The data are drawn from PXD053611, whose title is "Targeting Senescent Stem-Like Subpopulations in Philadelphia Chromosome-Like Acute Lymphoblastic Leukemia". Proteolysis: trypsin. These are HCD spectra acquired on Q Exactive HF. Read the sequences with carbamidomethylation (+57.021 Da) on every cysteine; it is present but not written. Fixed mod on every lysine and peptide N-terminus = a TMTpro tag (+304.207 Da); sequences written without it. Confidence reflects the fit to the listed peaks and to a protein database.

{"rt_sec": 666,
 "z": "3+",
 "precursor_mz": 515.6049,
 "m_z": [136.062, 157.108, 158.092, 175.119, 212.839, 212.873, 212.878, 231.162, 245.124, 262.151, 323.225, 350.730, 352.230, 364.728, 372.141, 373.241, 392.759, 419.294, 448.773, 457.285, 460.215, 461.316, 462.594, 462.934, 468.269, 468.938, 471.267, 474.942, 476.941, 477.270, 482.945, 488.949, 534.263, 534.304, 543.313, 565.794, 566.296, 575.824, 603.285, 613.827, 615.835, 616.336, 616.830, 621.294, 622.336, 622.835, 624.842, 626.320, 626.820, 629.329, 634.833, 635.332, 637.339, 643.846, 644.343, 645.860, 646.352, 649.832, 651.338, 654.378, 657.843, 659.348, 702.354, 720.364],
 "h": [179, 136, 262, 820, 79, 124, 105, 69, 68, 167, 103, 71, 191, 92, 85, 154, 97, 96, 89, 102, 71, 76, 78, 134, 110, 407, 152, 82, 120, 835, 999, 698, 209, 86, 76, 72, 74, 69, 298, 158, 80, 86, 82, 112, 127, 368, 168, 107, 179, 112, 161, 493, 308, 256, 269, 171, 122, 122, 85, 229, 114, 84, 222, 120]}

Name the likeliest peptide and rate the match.
RQRVS(ph)GNTSR
Probability correct: 98%

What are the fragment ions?
157.108  y1-H2O+
158.092  y1-NH3+
175.119  y1+
231.162  b1++
245.124  y2-NH3+
262.151  y2+
364.728  b3-NH3++
373.241  b3++
457.285  b5-H3PO4++
460.215  y4-NH3+
461.316  b1+
482.945  parent-H3PO4+++
534.263  y5+
603.285  y6-H3PO4+
702.354  y7-H3PO4+

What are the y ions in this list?
y1, y2 and y5.

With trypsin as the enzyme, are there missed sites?
Count: 2. Location: after R1 and R3.

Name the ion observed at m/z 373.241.
m/z 373.241 = b3++; the first 3 residues (RQR), charge 2+.

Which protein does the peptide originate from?
Heterogeneous nuclear ribonucleoproteins C1/C2 (Hnrnpc, Q9Z204), residues 158 to 167.